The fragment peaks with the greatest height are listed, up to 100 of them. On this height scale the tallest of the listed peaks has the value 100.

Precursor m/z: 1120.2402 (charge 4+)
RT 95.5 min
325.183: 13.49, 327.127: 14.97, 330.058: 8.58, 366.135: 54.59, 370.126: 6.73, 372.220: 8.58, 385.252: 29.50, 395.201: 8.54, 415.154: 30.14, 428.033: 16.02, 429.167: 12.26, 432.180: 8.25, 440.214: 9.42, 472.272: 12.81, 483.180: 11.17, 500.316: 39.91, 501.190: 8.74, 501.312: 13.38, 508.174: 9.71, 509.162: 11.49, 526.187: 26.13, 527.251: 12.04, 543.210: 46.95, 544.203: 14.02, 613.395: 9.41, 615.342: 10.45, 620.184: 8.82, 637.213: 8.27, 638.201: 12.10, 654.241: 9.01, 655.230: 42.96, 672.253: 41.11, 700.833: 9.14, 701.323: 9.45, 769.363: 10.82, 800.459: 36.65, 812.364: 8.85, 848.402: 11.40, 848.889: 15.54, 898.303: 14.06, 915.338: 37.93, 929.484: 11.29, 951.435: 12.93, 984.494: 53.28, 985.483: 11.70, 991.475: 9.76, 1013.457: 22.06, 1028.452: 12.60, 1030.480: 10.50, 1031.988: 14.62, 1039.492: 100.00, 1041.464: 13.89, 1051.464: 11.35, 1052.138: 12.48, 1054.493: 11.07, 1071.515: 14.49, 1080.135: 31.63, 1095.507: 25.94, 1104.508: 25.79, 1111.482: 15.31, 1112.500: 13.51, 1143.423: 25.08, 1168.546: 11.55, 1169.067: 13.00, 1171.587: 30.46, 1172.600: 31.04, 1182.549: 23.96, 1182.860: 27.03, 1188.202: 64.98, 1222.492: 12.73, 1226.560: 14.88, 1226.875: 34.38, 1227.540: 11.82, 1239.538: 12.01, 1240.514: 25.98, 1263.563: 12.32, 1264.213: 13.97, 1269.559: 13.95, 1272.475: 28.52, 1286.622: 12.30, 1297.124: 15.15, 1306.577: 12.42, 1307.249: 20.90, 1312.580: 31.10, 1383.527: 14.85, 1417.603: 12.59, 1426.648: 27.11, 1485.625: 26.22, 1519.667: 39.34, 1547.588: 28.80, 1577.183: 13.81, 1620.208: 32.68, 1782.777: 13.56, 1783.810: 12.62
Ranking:
#1 DQGNQEQDPNISN(deam)GEEEEEKEPGEVGTHNDNQEGKTELPR (possible, 40%)
Peak labels:
385.252 y(3)
615.342 y(5)
372.220 y(6)²⁺
800.459 y(7)
929.484 y(8)
1171.587 y(10)
1286.622 y(11)
700.833 y(12)²⁺
769.363 y(13)²⁺
848.402 y(15)²⁺
1039.492 y(19)²⁺
1297.124 y(23)²⁺
1051.464 y(28)³⁺
1620.208 y(29)²⁺
1226.875 y(33)³⁺
1269.559 y(34)³⁺
1312.580 y(35)³⁺
415.154 b(4)
543.210 b(5)
672.253 b(6)
915.338 b(8)
1239.538 b(11)
1030.480 y(19)-H2O²⁺
1095.507 y(20)-NH3²⁺
526.187 b(5)-NH3
654.241 b(6)-H2O
655.230 b(6)-NH3
898.303 b(8)-NH3
1222.492 b(11)-NH3
1240.514 b(22)-H2O²⁺
1383.527 b(25)-NH3²⁺
325.183 int PNI
327.127 int DPN
395.201 int VGTH
429.167 int GNQE
440.214 int DPNI
472.272 int KTEL
501.190 int QEQD
1172.600 y(10) iso1

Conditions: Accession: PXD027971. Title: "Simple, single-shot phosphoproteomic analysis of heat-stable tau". Organisms in this study: Macaca mulatta and Rattus norvegicus. The sample: material: dorsolateral prefrontal cortex; time: 15.5 years of age; age group: young; extract: heat-stable fraction, TiO2 phosphopeptide enrichment. Proteins were digested with trypsin. Data acquired on Q Exactive.